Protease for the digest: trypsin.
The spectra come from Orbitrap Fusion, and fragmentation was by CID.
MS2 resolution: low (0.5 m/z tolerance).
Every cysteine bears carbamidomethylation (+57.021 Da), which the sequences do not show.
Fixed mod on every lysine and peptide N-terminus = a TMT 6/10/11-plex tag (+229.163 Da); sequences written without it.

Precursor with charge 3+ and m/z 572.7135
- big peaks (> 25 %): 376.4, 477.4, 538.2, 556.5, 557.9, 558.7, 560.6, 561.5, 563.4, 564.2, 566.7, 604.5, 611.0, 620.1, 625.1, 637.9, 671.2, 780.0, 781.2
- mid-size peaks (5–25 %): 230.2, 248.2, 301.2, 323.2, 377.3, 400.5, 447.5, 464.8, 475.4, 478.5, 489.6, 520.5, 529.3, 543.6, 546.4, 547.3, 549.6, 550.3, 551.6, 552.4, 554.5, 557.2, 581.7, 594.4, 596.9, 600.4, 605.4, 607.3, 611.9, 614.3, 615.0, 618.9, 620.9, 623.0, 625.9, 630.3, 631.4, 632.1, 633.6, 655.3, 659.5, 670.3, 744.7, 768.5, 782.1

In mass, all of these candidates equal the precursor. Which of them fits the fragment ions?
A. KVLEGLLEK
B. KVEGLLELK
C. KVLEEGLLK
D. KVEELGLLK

Answer: C
Per candidate, the matched b and y ions number 5 for A, 5 for B, 9 for C and 7 for D.

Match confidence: 95%
Peak identities: y1 at 376.4; y4 at 659.5; b3^2+ at 400.5; b4^2+ at 464.8; b5^2+ at 529.3; b6^2+ at 557.9; b8^2+ at 671.2; parent-H2O^3+ at 566.7; y1 isotope at 377.3